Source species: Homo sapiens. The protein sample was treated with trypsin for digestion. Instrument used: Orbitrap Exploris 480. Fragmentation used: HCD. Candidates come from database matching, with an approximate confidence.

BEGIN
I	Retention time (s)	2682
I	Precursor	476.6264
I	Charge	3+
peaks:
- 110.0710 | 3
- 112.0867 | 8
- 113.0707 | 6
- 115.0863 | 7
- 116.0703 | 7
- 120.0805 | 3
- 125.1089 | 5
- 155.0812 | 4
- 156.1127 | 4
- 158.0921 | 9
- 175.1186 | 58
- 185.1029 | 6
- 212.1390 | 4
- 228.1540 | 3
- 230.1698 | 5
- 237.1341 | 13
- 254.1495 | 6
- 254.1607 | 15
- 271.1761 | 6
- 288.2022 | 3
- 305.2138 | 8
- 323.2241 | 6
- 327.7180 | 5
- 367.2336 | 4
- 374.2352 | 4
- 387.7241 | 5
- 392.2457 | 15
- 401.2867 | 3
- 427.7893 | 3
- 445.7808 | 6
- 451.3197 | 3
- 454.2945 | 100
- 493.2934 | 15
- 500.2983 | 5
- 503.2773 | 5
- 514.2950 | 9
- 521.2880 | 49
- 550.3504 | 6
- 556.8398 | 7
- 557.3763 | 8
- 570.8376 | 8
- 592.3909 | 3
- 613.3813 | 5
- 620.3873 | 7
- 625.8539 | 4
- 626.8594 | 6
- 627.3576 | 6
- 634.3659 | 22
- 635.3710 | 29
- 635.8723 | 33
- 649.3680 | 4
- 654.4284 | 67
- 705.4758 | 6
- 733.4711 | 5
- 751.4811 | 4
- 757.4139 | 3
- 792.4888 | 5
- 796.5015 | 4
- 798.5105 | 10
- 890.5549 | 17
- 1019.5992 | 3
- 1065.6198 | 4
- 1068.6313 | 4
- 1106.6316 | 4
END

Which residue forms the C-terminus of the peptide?
Arginine, i.e. R.

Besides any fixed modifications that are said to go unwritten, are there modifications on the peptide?
Yes, this peptide has a TMTpro tag on the N-terminus.

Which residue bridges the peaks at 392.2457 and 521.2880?
Observed difference: 129.0423. Matching residue: glutamate (E). Residue mass: 129.0426.

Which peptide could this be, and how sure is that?
#1 (tmtpro)-SEPRPGVLLR [99%]

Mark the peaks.
112.0867: imm(R-NH3); 155.0812: internal PG; 158.0921: y1-NH3; 175.1186: y1; 254.1495: internal PGV; 254.1607: internal PR; 271.1761: y2-NH3; 288.2022: y2; 305.2138: cleaved tag; 327.7180: y6++; 367.2336: internal PGVL; 387.7241: b4++; 392.2457: b1; 401.2867: y3; 445.7808: y8-NH3++; 454.2945: y8++; 493.2934: a2; 503.2773: b2-H2O; 514.2950: b7++; 521.2880: b2; 557.3763: y5; 570.8376: b8++; 620.3873: internal PRPGVL; 654.4284: y6; 757.4139: b4-NH3; 890.5549: y8-NH3; 1019.5992: y9-NH3

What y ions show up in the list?
y1, y2, y3, y5, y6 and y8.